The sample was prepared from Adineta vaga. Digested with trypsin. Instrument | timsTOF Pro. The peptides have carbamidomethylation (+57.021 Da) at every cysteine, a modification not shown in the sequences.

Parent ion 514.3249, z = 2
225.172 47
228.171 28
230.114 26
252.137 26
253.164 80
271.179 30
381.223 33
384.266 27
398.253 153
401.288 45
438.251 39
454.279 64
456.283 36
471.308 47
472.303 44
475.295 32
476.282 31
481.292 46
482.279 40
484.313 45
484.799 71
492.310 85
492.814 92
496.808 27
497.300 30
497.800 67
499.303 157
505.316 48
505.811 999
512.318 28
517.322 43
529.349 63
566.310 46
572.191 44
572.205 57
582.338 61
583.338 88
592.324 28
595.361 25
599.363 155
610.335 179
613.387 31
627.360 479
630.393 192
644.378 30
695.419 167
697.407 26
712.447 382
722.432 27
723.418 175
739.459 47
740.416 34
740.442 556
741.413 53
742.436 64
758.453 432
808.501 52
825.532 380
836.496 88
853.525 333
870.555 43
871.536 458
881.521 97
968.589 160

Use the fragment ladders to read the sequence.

At charge 2+, a precursor m/z of 514.3249 gives a neutral mass of 1026.635 Da.

y series, C-terminal residue first, counted from water plus a proton (19.018):
y ion 401.288: +382.270 = unidentified residues
y ion 529.349: +128.061 = Q
y ion 630.393: +101.044 = T
y ion 758.453: +128.060 = Q
y ion 871.536: +113.083 = L/I
Step from the last y ion to MH+: 156.11 = R

The b series is read from the N-terminus and starts from a proton (1.007):
b ion 398.253: +397.246 = unidentified residues
b ion 499.303: +101.050 = T
b ion 627.360: +128.057 = Q
b ion 740.442: +113.082 = L/I
b ion 853.525: +113.083 = L/I
From the last b ion up to MH+ less water: 156.11 = R

Calculated mass 1026.630 Da; matched peptide RLQTQLLR. The mass differences alone cannot distinguish L from I.

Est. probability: 0.99
What each peak is: 230.114 (int(QT)), 253.164 (b2-NH3), 271.179 (y2-NH3), 381.223 (b3-NH3), 384.266 (y3-NH3), 398.253 (b3), 401.288 (y3), 456.283 (int(TQLL)), 471.308 (a4), 481.292 (b4-H2O), 482.279 (b4-NH3), 499.303 (b4), 505.316 (precursor-H2O^2), 505.811 (precursor-NH3^2), 512.318 (y4-NH3), 529.349 (y4), 599.363 (a5), 610.335 (b5-NH3), 627.360 (b5), 630.393 (y5), 712.447 (a6), 722.432 (b6-H2O), 723.418 (b6-NH3), 740.442 (b6), 758.453 (y6), 825.532 (a7), 836.496 (b7-NH3), 853.525 (b7), 871.536 (y7)